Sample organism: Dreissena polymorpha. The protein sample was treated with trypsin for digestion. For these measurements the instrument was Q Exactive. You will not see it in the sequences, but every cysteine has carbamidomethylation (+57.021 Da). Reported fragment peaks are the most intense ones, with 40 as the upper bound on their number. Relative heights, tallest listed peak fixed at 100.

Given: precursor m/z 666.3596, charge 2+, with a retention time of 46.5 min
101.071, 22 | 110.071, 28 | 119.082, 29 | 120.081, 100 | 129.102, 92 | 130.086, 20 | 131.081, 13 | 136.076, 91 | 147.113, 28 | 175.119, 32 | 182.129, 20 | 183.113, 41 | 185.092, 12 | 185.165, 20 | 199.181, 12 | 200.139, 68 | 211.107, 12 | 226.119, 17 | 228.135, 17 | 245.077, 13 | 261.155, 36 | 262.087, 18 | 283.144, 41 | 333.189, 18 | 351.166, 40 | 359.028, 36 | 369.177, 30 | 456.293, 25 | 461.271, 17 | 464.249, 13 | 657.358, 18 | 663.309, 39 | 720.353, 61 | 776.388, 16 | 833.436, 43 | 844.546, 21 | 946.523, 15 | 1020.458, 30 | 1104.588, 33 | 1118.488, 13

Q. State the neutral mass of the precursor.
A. 1330.705 Da. Working: subtract the proton mass 1.00728 from the m/z, then multiply by 2.

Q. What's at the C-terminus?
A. It is lysine (K).

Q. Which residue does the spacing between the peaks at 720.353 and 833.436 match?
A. Peak-to-peak difference 113.083; matches leucine or isoleucine (L/I), residue mass 113.084.

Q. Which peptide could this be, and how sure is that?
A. QVGTLIGSDSINK
Confidence: 99%

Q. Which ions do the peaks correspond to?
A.
y1-H2O	129.102
a2	200.139
y7	720.353
y8	833.436
y2	261.155
y11	1104.588
b4-NH3	369.177
y1	147.113
a1	101.071
y1-NH3	130.086
precursor-H2O 2+	657.358
y4	461.271
b2	228.135
y9	946.523
b2-NH3	211.107

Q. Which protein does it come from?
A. Maestro heat-like repeat-containing protein family member 1 (DPMN_177843, A0A9D4IM11), residues 1550 to 1562.

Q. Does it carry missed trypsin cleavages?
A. No site was missed.